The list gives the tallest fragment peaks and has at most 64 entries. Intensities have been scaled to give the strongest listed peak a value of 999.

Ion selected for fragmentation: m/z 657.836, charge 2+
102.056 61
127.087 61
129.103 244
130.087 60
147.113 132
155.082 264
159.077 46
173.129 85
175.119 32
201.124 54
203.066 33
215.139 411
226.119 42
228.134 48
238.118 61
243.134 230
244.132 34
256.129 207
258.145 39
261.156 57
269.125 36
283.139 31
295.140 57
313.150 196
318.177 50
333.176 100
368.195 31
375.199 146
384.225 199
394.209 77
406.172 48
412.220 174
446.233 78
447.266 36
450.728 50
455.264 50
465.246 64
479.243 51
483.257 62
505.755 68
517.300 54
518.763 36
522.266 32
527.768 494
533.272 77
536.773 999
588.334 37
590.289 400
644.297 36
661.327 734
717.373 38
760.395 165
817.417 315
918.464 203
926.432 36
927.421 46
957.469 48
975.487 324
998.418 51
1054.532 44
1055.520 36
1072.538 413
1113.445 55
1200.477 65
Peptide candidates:
* IEPGTGVAGSAGGNK [99%]
Modified residues: none | Molecular formula: C54H91N17O21 | Calculated mass: 1313.6575 Da | Explained intensity: 82% | Bonds covered: 13 of 14 | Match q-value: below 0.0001 | Precursor neutral mass: 1313.657 Da | Order not fixed by the main ion series: I1-E2
Ions assigned: 147.11 = y1, 261.16 = y2, 318.18 = y3, 375.20 = y4, 446.23 = y5, 533.27 = y6, 590.29 = y7, 661.33 = y8, 760.40 = y9, 817.42 = y10, 918.46 = y11, 975.49 = y12, 1072.54 = y13, 536.77 = y13++, 243.13 = b2, 129.10 = y1-H2O, 130.09 = y1-NH3, 244.13 = y2-NH3, 644.30 = y8-NH3, 450.73 = y11-H2O++, 957.47 = y12-H2O, 479.24 = y12-H2O++, 1055.52 = y13-NH3, 527.77 = y13-H2O++, 215.14 = a2, 127.09 = int. PG-CO, 155.08 = int. PG, 159.08 = int. GT, 228.13 = int. GVA, 238.12 = int. PGT-H2O, 256.13 = int. PGT, 258.15 = int. TGV, 313.15 = int. PGTG, 412.22 = int. PGTGV, 483.26 = int. PGTGVA, 102.06 = imm. E

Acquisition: The sample under study is from Drosophila melanogaster. Proteins were cut into peptides with trypsin. MS2 spectra: HCD, acquired on Q Exactive.